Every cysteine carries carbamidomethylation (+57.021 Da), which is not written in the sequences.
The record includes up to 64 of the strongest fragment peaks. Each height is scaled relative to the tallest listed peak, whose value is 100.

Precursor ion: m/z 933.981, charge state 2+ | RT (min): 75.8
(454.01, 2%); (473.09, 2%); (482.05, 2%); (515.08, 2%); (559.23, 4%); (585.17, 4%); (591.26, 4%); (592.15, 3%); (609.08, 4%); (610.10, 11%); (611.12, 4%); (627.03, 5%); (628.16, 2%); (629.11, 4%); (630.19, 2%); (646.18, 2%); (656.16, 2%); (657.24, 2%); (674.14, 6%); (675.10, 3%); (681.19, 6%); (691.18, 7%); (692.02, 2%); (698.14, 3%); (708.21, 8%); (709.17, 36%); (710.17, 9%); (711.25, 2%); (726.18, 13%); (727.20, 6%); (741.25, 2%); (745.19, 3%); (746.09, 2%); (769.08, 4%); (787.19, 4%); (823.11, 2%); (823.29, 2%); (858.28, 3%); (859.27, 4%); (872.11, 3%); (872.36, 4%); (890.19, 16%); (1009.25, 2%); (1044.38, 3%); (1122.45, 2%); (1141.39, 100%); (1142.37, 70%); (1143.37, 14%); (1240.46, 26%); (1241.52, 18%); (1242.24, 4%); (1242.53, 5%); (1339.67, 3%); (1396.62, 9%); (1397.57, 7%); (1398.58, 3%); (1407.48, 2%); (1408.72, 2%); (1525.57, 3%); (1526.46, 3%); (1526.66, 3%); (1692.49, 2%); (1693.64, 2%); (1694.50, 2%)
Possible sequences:
  GGNIEGVVPGEIADVEGVR (prob. 99%)
Elemental formula: C79H131N23O29
Theoretical neutral mass: 1865.9483 Da
Share of listed intensity explained: 75%
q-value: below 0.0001
Measured neutral mass: 1865.947 Da
Order not shown by the fragments: G1-I4, G10-E11, V15-R19
Peak identities: 454.01 (b5-NH3+), 559.23 (y5+), 609.08 (b7-H2O+), 610.10 (b7-NH3+), 611.12 (b7-NH3+ M+1), 627.03 (b7+), 628.16 (b7+ M+1), 656.16 (y6-H2O+), 657.24 (y6-NH3+), 674.14 (y6+), 675.10 (y6+ M+1), 698.14 (a8+), 708.21 (b8-H2O+), 709.17 (b8-NH3+), 710.17 (b8-NH3+ M+1), 726.18 (b8+), 745.19 (y7+), 746.09 (y7+ M+1), 823.29 (b9+), 858.28 (y8+), 1009.25 (b11+), 1044.38 (y10+), 1122.45 (b12+), 1141.39 (y11+), 1142.37 (y11+ M+1), 1240.46 (y12+), 1241.52 (y12+ M+1), 1339.67 (y13+), 1396.62 (y14+), 1397.57 (y14+ M+1), 1525.57 (y15+), 1526.46 (y15+ M+1)

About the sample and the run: Sampled organism(s): Rhizobium cf. leguminosarum. The sample: material: whole cell lysate; treatment: sulfoquinovose. The protease used was trypsin. Note that the data were acquired on LTQ Orbitrap Elite with CID fragmentation. The fragment scans are low resolution (about ±0.5 m/z).